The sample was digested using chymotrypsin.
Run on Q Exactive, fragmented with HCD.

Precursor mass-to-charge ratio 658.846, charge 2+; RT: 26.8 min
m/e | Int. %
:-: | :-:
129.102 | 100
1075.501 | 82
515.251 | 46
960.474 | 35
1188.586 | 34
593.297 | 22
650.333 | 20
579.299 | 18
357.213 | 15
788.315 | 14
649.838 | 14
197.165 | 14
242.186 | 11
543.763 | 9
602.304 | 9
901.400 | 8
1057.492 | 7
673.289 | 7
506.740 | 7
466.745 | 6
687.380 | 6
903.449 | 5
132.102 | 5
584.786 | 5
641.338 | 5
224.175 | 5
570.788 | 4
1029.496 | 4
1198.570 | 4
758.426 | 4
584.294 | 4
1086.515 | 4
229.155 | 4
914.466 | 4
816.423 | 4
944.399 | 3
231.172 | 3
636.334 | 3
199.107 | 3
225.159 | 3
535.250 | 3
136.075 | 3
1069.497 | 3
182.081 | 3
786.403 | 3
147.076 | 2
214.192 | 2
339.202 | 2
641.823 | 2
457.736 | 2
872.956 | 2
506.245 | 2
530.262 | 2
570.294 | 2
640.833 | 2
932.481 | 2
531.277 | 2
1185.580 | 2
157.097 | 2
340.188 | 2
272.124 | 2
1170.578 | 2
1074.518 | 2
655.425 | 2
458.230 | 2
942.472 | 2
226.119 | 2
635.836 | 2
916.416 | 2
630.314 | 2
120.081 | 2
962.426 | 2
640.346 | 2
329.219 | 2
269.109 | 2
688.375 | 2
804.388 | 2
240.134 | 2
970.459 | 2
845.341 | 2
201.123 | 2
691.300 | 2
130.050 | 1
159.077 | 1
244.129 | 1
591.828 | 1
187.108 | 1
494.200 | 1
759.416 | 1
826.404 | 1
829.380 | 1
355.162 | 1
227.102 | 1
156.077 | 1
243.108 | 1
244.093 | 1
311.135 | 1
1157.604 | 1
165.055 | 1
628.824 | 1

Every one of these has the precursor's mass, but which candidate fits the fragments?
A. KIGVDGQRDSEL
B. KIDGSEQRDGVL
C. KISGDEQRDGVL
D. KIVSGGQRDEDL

KIDGSEQRDGVL, listed as B. Number of matched b and y ions: 7 for A, 19 for B, 17 for C and 6 for D.

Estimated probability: 0.99
Peak assignments: 129.102 internal GV-CO; 132.102 y1; 157.097 internal GV; 214.192 a2; 224.175 b2-H2O; 225.159 b2-NH3; 231.172 y2; 242.186 b2; 272.124 internal DGV; 329.219 a3; 339.202 b3-H2O; 340.188 b3-NH3; 357.213 b3; 457.736 b8++; 506.245 b9-H2O++; 506.740 b9-NH3++; 515.251 b9++; 535.250 b10-NH3++; 543.763 b10++; 584.294 b11-H2O++; 584.786 b11-NH3++; 593.297 b11++; 630.314 b6; 649.838 precursor-H2O++; 650.333 precursor-NH3++; 687.380 y6; 816.423 y7; 903.449 y8; 914.466 b8; 942.472 y9-H2O; 960.474 y9; 1029.496 b9; 1057.492 y10-H2O; 1069.497 b10-NH3; 1075.501 y10; 1086.515 b10; 1170.578 y11-H2O; 1185.580 b11; 1188.586 y11